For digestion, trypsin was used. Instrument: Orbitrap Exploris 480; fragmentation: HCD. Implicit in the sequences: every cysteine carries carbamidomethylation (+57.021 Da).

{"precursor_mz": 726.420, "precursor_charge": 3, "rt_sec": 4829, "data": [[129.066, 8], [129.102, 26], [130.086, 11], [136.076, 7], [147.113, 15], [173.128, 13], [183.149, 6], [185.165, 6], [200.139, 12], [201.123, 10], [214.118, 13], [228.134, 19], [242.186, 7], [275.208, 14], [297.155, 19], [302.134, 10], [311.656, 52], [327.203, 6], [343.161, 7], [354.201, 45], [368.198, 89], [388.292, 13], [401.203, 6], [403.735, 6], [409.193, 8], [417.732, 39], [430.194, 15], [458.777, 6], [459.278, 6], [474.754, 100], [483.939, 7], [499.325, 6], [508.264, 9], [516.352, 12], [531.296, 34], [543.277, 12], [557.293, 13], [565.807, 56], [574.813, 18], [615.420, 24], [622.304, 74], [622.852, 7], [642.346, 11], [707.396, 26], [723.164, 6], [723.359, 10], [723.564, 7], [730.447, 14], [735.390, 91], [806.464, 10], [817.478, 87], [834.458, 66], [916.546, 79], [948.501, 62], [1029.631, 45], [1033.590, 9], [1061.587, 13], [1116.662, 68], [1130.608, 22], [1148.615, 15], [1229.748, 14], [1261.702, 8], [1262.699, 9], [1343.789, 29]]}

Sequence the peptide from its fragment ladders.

The uncharged mass of the precursor at m/z 726.420 (3+) is 2176.238 Da.

Here is the y series, read from the C-terminus and starting from water plus a proton (19.018):
y1 147.113: +128.095 = K
y2 275.208: +128.095 = K
y3 388.292: +113.084 = L/I
y4 516.352: +128.060 = Q
y5 615.420: +99.068 = V
y6 730.447: +115.027 = D
y7 817.478: +87.031 = S
y8 916.546: +99.068 = V
y9 1029.631: +113.085 = L/I
y10 1116.662: +87.031 = S
y11 1229.748: +113.086 = L/I
y12 1343.789: +114.041 = N
Remainder from the last y ion to MH+: 833.46 = an open gap

The b ladder begins at 1.007 (a proton) and is read from the N-terminus:
b? 409.193: +408.186 = an open gap
b? 508.264: +99.071 = V
b? 622.304: +114.040 = N
b? 735.390: +113.086 = L/I
b? 834.458: +99.068 = V
b? 948.501: +114.043 = N
b? 1061.587: +113.086 = L/I
b? 1148.615: +87.028 = S
b? 1261.702: +113.087 = L/I

These steps get as far as <gap 408.186>VNLVNLSLVSDVQLKK, leaving the gaps open. Each L may be isoleucine.

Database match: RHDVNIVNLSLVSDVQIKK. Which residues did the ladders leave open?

408.186: RHD, 408.187 by calculation
Peptide mass: 2176.233 Da (calculated).

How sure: 99%
What each peak is: 147.113 y_1; 275.208 y_2; 388.292 y_3; 516.352 y_4; 615.420 y_5; 730.447 y_6; 817.478 y_7; 916.546 y_8; 458.777 y_8++; 1029.631 y_9; 1116.662 y_10; 1229.748 y_11; 1343.789 y_12; 409.193 b_3; 508.264 b_4; 622.304 b_5; 311.656 b_5++; 735.390 b_6; 368.198 b_6++; 834.458 b_7; 417.732 b_7++; 948.501 b_8; 474.754 b_8++; 1061.587 b_9; 531.296 b_9++; 1148.615 b_10; 574.813 b_10++; 1261.702 b_11; 129.102 y_1-H2O; 130.086 y_1-NH3; 499.325 y_4-NH3; 1130.608 b_10-H2O; 565.807 b_10-H2O++; 707.396 a_6; 806.464 a_7; 1033.590 a_9; 173.128 int LS-CO; 200.139 int NI-CO; 201.123 int LS; 214.118 int VN; 228.134 int NI; 242.186 int IK; 302.134 int VSD; 327.203 int VNI; 343.161 int DVQ; 401.203 int VSDV; 430.194 int SDVQ; 459.278 y_8++ iso1; 1262.699 b_11 iso1